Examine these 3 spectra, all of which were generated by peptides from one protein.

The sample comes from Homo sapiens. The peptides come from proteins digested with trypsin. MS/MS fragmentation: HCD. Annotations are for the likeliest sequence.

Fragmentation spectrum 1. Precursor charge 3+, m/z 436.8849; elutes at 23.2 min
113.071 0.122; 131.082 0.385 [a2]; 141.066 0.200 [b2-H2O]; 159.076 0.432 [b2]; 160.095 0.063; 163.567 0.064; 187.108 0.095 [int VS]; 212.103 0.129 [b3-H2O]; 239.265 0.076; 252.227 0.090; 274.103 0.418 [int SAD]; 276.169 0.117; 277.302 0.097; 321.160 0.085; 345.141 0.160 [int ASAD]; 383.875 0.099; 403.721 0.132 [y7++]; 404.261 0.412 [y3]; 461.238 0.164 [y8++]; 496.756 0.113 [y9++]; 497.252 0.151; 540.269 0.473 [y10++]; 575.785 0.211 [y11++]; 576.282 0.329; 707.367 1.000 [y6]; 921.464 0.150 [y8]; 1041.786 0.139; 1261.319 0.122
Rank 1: GTASADVSTDTRK
Estimated probability: 0.99

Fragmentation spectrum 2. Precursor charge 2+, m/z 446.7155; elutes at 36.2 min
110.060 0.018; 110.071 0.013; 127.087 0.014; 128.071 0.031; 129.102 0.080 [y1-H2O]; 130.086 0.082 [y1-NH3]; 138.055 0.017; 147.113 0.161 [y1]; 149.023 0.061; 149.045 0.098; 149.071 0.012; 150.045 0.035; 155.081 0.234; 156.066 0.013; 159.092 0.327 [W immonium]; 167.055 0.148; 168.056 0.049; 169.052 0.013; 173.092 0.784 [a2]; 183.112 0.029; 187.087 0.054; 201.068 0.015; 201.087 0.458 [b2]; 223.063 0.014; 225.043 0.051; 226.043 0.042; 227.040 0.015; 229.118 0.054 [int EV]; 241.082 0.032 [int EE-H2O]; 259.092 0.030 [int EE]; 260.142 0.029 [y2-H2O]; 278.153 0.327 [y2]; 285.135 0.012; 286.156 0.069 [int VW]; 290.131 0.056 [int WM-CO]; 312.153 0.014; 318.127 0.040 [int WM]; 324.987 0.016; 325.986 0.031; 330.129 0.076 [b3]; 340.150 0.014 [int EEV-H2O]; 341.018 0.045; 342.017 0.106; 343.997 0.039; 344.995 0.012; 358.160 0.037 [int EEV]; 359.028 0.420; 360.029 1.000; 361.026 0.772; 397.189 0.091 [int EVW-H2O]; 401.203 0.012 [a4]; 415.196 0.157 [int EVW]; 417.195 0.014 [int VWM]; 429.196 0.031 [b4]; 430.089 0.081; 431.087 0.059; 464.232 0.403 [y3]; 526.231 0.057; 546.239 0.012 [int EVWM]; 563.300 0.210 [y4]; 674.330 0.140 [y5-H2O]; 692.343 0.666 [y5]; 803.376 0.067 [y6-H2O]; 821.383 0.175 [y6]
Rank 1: AEEVWMK
Estimated probability: 0.99

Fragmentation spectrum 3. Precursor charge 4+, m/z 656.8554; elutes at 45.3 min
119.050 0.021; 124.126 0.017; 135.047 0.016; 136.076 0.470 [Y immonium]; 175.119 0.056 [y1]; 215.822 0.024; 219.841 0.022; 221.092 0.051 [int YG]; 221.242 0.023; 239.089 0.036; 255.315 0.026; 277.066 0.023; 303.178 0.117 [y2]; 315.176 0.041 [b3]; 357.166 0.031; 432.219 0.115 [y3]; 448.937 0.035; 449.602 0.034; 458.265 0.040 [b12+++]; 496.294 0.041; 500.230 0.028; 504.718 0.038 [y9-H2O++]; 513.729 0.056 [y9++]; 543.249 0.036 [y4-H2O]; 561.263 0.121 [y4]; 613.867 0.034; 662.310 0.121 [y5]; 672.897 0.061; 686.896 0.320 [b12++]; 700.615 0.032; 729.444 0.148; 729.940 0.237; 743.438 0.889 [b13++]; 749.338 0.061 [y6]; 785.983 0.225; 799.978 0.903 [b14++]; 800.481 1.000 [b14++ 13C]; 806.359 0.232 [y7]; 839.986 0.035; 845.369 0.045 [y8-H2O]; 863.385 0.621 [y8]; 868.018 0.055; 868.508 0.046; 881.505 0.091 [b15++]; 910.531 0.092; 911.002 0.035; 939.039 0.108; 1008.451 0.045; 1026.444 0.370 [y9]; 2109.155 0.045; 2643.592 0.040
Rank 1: ASRPGKPLRVYFLIYGGSTEEQR
Estimated probability: 0.99

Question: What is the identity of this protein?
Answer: DNA repair endonuclease XPF (ERCC4, Q92889).

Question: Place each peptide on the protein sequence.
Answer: AEEVWMK (446-452), ASRPGKPLRVYFLIYGGSTEEQR (596-618), GTASADVSTDTRK (659-671).

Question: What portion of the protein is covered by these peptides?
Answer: They account for 43 of the protein's 916 residues (5%).